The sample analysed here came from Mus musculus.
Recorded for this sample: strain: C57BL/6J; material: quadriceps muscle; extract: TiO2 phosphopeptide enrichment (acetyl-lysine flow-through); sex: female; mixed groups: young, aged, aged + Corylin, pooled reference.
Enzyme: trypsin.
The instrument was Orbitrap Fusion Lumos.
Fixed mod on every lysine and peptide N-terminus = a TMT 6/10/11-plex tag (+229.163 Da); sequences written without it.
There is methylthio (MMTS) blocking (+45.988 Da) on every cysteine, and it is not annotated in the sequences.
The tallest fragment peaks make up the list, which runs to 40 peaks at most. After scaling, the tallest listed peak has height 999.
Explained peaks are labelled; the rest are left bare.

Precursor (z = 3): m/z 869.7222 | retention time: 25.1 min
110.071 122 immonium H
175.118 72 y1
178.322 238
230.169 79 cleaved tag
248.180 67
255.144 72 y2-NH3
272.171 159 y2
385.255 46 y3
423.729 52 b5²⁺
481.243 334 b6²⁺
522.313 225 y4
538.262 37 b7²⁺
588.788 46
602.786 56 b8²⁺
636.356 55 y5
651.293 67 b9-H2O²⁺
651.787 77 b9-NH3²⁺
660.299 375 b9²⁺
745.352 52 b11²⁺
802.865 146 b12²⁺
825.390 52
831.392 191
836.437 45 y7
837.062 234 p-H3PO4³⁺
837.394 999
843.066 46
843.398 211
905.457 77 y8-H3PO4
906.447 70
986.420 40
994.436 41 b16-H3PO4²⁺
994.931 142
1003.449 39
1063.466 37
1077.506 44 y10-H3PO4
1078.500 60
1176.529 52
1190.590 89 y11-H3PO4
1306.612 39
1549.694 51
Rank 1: GHREHDNEDLGDS[+79.9663]AENHLPR (confidence 99%)
Mods: phosphorylation on S13
Molecular formula: C100[13C]4H161N35[15N]O41P
Theoretical neutral mass: 2606.1462 Da
Precursor error: -0.6 ppm
Intensity explained: 52%
From protein: Histidine rich calcium binding protein (Hrc, G5E8J6)
Protein positions: 117-136
Taxon: Mus musculus
Observed mass: 2606.145 Da
Stretches of unproven order: G1-H5, L10-G11, A14-E15